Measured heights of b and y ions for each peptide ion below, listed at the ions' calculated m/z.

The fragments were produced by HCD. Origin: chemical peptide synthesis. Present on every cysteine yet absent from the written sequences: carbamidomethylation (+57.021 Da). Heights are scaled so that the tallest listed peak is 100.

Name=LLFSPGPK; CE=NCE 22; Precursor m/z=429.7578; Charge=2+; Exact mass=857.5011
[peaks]
147.113 [1] y1
199.624 [1] y4++
227.175 [36] b2
244.166 [1] y2
301.187 [1] y3
316.674 [2] y6++
373.216 [3] y7++
374.244 [1] b3
398.240 [6] y4
461.276 [1] b4
485.272 [8] y5
632.340 [100] y6
745.424 [12] y7

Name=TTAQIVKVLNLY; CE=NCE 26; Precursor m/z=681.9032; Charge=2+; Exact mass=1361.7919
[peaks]
182.081 [41] y1
203.103 [47] b2
274.140 [5] b3
295.165 [49] y2
402.198 [48] b4
409.208 [16] y3
421.261 [4] b8++
477.803 [6] b9++
515.282 [44] b5
522.292 [7] y4
534.824 [41] b10++
545.337 [4] y9++
580.856 [7] y10++
591.366 [34] b11++
614.351 [40] b6
621.361 [4] y5
742.446 [4] b7
749.456 [47] y6
841.514 [30] b8
848.524 [100] y7
954.598 [53] b9
961.608 [61] y8
1068.641 [79] b10
1089.667 [30] y9
1160.704 [34] y10
1181.725 [15] b11

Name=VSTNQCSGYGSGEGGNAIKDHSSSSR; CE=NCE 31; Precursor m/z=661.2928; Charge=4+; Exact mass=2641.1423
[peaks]
175.119 [3] y1
187.108 [15] b2
262.151 [1] y2
288.155 [1] b3
330.657 [4] y6++
349.183 [2] y3
388.170 [1] y7++
401.202 [1] y11+++
402.198 [5] b4
420.209 [3] y12+++
436.215 [6] y4
439.216 [13] y13+++
452.218 [7] y8++
482.231 [3] y14+++
501.238 [20] y15+++
508.760 [7] y9++
523.247 [12] y5
530.249 [33] y16+++
530.257 [33] b5
544.278 [8] y10++
549.256 [33] y17+++
601.300 [7] y11++
603.610 [12] y18+++
622.617 [7] y19+++
629.810 [19] y12++
651.628 [10] y20+++
658.321 [93] y13++
660.306 [17] y6
690.288 [4] b6
704.971 [13] y21+++
707.308 [1] b21+++
722.842 [22] y14++
736.319 [4] b22+++
747.658 [4] y22+++
751.353 [73] y15++
775.333 [11] y7
785.672 [4] y23+++
794.869 [36] y16++
819.355 [4] y24+++
823.380 [100] y17++
834.341 [17] b8
848.365 [5] y25+++
903.428 [10] y8
904.912 [11] y18++
933.422 [16] y19++
934.416 [6] b19++
976.938 [10] y20++
997.404 [3] b9
1016.512 [3] y9
1054.426 [2] b10
1056.954 [6] y21++
1087.549 [1] y10
1141.458 [1] b11
1315.635 [1] y13

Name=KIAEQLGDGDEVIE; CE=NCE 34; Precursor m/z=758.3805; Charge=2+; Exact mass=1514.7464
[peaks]
148.060 [55] y1
242.186 [5] b2
261.145 [100] y2
313.223 [8] b3
360.213 [2] y3
370.719 [1] b7++
428.232 [2] b8++
442.266 [5] b4
456.743 [1] b9++
489.255 [1] y4
514.256 [8] b10++
570.325 [11] b5
578.778 [6] b11++
628.312 [2] b12++
683.409 [22] b6
740.430 [6] b7
855.457 [15] b8
912.479 [4] b9
1027.505 [24] b10
1156.548 [59] b11
1255.616 [33] b12

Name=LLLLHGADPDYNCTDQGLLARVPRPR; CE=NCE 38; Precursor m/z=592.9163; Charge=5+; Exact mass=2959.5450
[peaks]
175.119 [21] y1
227.175 [75] b2
263.166 [2] y4++
272.172 [22] y2
312.701 [2] y5++
322.210 [2] y8+++
340.259 [18] b3
378.912 [6] y10+++
421.598 [54] y11+++
426.270 [8] y7++
459.941 [13] y12+++
482.812 [16] y8++
493.623 [21] y13+++
525.326 [11] y4
539.354 [9] y9++
546.967 [39] y14+++
567.865 [51] y10++
584.981 [12] y15+++
624.394 [22] y5
631.894 [100] y11++
639.336 [8] y16+++
647.424 [4] b6
689.407 [63] y12++
710.029 [12] y18+++
718.461 [6] b7
739.931 [59] y13++
819.946 [34] y14++
833.488 [30] b8
874.438 [5] y23+++
876.968 [25] y15++
958.500 [12] y16++
1016.013 [4] y17++
1045.568 [18] b10
1064.539 [4] y18++

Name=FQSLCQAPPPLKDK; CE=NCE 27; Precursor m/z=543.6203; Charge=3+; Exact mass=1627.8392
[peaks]
147.113 [3] y1
262.140 [3] y2
276.134 [31] b2
300.689 [1] y5++
349.216 [6] y6++
363.166 [4] b3
390.235 [2] y3
397.742 [65] y7++
433.261 [3] y8++
476.250 [5] b4
497.290 [1] y9++
503.319 [1] y4
577.305 [14] y10++
600.372 [15] y5
633.847 [7] y11++
636.281 [8] b5
677.363 [100] y12++
697.424 [36] y6
741.393 [11] y13++
764.340 [13] b6
794.477 [86] y7
835.377 [9] b7
865.514 [9] y8
932.429 [1] b8
993.573 [2] y9
1153.603 [1] y10

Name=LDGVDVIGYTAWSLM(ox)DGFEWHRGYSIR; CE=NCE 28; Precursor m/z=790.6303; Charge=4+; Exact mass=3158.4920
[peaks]
175.119 [18] y1
229.118 [36] b2
286.140 [41] b3
385.208 [30] b4
500.235 [12] b5
537.783 [11] y8++
594.951 [16] y14+++
599.304 [35] b6
602.305 [13] y9++
623.962 [11] y15+++
685.988 [25] y16+++
704.349 [44] y11++
709.667 [11] y17+++
712.388 [13] b7
743.350 [16] y18+++
761.863 [36] y12++
769.409 [16] b8
816.711 [19] y20+++
835.381 [63] y13++
854.406 [31] y21+++
891.923 [41] y14++
935.439 [100] y15++
1028.478 [78] y16++
1063.997 [37] y17++
1114.521 [30] y18++
1224.563 [38] y20++

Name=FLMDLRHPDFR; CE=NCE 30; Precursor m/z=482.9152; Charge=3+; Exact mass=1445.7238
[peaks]
175.119 [7] y1
261.160 [16] b2
267.637 [8] y4++
322.187 [81] y2
437.214 [3] y3
470.759 [62] y7++
507.227 [1] b4
528.273 [16] y8++
534.267 [8] y4
593.793 [100] y9++
650.335 [42] y10++
671.326 [4] y5
776.412 [2] b6
913.471 [3] b7

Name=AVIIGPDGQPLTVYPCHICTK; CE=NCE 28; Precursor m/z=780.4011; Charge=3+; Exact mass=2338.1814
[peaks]
147.113 [5] y1
171.113 [43] b2
248.160 [2] y2
284.197 [100] b3
397.281 [11] b4
408.191 [11] y3
454.302 [12] b5
458.212 [11] y7++
521.275 [3] y4
539.744 [2] y8++
589.278 [2] y9++
639.802 [4] y10++
658.334 [4] y5
744.871 [22] y12++
837.411 [10] y14++
851.462 [3] b9
894.924 [3] y15++
915.418 [47] y7
943.450 [56] y16++
971.961 [93] y17++
1028.503 [31] y18++
1078.481 [27] y8
1085.045 [4] y19++
1177.549 [11] y9
1278.597 [14] y10
1391.681 [4] y11
1488.734 [32] y12

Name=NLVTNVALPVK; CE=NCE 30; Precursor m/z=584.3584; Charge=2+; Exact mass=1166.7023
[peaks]
147.113 [25] y1
228.134 [70] b2
246.181 [4] y2
327.203 [43] b3
343.234 [82] y3
456.318 [17] y4
527.355 [21] y5
626.424 [9] y6
641.362 [3] b6
740.466 [21] y7
825.483 [2] b8
841.514 [100] y8
940.583 [90] y9

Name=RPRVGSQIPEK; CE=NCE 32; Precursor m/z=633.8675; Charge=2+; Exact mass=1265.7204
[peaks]
147.113 [27] y1
254.161 [19] b2
276.155 [9] y2
373.208 [96] y3
391.225 [30] b7++
447.767 [52] b8++
486.292 [12] y4
496.293 [22] b9++
555.817 [6] y10++
560.815 [100] b10++
758.404 [8] y7
781.443 [6] b7
894.527 [29] b8
1013.574 [20] y9
1110.627 [18] y10

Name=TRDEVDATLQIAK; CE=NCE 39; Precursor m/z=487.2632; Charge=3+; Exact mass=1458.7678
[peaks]
147.113 [41] y1
218.150 [24] y2
251.616 [3] b4++
258.156 [8] b2
331.234 [22] y3
373.183 [21] b3
459.293 [15] y4
502.226 [100] b4
572.377 [22] y5
601.294 [16] b5
673.424 [14] y6
716.321 [71] b6
744.461 [6] y7
787.358 [14] b7
859.488 [3] y8
888.406 [5] b8